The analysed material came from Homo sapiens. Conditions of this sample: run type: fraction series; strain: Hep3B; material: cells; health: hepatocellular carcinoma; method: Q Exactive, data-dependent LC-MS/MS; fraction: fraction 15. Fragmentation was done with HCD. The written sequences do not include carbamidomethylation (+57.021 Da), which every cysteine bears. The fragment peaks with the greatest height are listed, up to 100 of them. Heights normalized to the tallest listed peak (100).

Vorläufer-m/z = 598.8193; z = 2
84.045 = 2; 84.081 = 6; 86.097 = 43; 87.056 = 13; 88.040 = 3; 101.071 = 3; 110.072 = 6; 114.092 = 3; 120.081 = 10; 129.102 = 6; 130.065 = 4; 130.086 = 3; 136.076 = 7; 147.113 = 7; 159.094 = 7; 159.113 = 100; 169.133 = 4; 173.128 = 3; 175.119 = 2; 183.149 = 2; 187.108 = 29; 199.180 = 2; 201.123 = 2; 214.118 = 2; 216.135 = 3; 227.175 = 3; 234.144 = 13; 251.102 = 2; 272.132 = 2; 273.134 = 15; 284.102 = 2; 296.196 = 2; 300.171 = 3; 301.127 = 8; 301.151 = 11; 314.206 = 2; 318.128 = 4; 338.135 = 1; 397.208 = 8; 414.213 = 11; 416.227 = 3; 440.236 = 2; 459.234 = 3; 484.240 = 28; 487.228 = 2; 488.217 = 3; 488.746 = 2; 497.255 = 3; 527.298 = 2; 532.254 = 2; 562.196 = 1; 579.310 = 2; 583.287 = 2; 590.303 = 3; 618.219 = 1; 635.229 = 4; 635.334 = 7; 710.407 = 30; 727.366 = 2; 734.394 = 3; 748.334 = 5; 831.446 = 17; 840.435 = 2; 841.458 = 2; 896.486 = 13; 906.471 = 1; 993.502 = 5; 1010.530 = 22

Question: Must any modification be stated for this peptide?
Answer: Nope.

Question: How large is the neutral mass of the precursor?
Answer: Neutral mass = 2 × (m/z − 1.00728) = 1195.624 Da.

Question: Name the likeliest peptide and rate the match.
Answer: SVNWLISYSK 99%

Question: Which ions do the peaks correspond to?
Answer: y1 147.11; y2 234.14; y3 397.21; y4 484.24; y6 710.41; y7 896.49; y8 1010.53; b2 187.11; b3 301.15; b4 487.23; y1-H2O 129.10; y1-NH3 130.09; y2-H2O 216.14; y5-H2O 579.31; y7-NH3 2+ 440.24; y8-NH3 993.50; y8-NH3 2+ 497.26; b5-NH3 583.29; a2 159.11; a4 459.23; precursor-NH3 2+ 590.30; IS-CO internal 173.13; LI-CO internal 199.18; IS internal 201.12; VN internal 214.12; LI internal 227.18; SY internal 251.10; NW-CO internal 273.13; LIS-H2O internal 296.20; WL internal 300.17; NW internal 301.13; LIS internal 314.21; SYS internal 338.14; NWL internal 414.21; NWLI internal 527.30; imm(K-NH3) 84.08; imm(L/I) 86.10; imm(N) 87.06; imm(Y) 136.08; imm(W) 159.09

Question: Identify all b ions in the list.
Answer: b2, b3 and b4.